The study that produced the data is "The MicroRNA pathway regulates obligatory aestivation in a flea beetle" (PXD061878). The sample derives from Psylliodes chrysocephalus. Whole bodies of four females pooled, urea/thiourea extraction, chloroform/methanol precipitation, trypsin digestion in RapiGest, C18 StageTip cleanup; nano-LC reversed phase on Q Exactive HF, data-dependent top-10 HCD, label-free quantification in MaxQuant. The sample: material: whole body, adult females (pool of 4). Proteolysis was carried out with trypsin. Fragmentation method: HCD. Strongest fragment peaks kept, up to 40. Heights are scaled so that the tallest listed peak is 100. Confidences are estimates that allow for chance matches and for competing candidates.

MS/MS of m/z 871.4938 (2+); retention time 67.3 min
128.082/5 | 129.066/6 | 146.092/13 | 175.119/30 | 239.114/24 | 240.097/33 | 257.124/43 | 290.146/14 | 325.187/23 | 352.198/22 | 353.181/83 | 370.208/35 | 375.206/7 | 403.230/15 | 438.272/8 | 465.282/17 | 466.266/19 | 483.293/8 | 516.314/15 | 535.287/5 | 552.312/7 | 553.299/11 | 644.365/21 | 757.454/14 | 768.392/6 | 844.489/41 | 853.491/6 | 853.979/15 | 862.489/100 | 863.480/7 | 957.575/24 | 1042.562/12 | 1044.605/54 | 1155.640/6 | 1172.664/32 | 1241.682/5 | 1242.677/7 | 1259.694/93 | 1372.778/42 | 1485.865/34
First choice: QQLLSQSLSLQLLDR [99%]
PTMs: none
Precursor mass error: -0.2 ppm
From protein: Spectrin beta chain (PSYICH_LOCUS1264, A0A9P0CIG6)
Taxon: Psylliodes chrysocephalus
Order taken from the database: L10-Q11
Peak annotations:
parent-H2O(2+): 862.489
y11: 1259.694
b3-NH3: 353.181
y9: 1044.605
b2: 257.124
y12: 1372.778
y7: 844.489
b3: 370.208
y13: 1485.865
b2-NH3: 240.097
y10: 1172.664
y1: 175.119
b2-H2O: 239.114
y8: 957.575
b3-H2O: 352.198
b4-NH3: 466.266
b4-H2O: 465.282
y3: 403.230
y4: 516.314
y6: 757.454
y2: 290.146
b5-NH3: 553.299
b4: 483.293
y11-NH3: 1242.677
b5-H2O: 552.312
y10-NH3: 1155.640
b7-NH3: 768.392
y11-H2O: 1241.682